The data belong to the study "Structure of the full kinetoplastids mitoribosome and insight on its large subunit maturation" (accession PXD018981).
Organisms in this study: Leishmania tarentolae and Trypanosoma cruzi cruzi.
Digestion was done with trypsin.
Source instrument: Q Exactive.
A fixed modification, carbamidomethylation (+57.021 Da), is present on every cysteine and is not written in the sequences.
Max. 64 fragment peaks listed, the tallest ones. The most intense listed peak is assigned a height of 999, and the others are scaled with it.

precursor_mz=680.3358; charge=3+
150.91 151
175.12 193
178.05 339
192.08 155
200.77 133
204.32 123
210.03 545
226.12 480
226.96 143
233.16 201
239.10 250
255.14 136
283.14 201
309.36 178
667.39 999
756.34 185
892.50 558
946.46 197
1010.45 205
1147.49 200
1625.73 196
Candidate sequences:
1. SPYREM(ox)VMHPQPNLAPR 0.55
2. SPYREMVM(ox)HPQPNLAPR 0.35
Source protein: Ubiquitin-like domain-containing protein (LtaPh_2522800, A0A640KJV3) | Protein's organism: Leishmania tarentolae | Precursor neutral mass: 2037.986 Da
Annotated peaks, assuming the first: 175.12 (y1); 255.14 (y2-NH3); 667.39 (y6); 892.50 (y8); 1010.45 (b8); 1147.49 (b9)